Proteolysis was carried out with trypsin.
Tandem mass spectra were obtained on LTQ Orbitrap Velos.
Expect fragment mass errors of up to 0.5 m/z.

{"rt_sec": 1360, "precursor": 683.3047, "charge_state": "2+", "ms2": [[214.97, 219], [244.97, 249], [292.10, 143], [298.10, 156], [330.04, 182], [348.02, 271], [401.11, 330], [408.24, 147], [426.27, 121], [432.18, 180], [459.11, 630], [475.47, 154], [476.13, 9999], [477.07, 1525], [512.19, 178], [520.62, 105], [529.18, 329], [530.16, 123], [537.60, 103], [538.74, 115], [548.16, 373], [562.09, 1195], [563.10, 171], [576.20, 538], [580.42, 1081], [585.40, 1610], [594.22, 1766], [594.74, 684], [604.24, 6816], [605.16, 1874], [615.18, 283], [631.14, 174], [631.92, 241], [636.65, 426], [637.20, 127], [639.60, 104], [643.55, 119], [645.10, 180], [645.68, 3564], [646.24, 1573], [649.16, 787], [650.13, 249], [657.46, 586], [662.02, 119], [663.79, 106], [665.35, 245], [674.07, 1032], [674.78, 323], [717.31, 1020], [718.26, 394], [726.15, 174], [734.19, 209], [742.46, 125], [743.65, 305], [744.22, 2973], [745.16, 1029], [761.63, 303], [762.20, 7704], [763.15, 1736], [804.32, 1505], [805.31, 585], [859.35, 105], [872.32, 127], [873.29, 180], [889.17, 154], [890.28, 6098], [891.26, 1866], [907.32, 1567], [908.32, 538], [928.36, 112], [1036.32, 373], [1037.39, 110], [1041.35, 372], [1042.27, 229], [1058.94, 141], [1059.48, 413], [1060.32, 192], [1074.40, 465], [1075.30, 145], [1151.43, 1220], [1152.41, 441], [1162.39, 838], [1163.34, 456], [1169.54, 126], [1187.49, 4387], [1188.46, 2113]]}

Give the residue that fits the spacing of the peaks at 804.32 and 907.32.
Observed 103.00, residue mass 103.01, matched to cysteine (C).

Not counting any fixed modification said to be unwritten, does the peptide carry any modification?
Negative.

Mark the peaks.
214.97: b2, 459.11: b4, 476.13: y5, 477.07: y5 isotope, 562.09: b5, 563.10: b5 isotope, 576.20: y11++, 585.40: b11-H2O++, 594.22: b11++, 604.24: y6, 605.16: y6 isotope, 645.68: b12++, 649.16: b6, 650.13: b6 isotope, 674.07: prec-H2O++, 717.31: y7, 718.26: y7 isotope, 734.19: a7, 744.22: b7-H2O, 745.16: b7-H2O isotope, 762.20: b7, 763.15: b7 isotope, 804.32: y8, 805.31: y8 isotope, 890.28: b8, 891.26: b8 isotope, 907.32: y9, 908.32: y9 isotope, 1036.32: y10, 1037.39: y10 isotope, 1074.40: b10, 1075.30: b10 isotope, 1151.43: y11, 1152.41: y11 isotope, 1187.49: b11, 1188.46: b11 isotope

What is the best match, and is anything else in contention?
DVDECSLKPSICG [almost certain]

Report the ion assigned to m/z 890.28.
The identity of the m/z 890.28 peak is b8: the first 8 residues (DVDECSLK), charge 1+.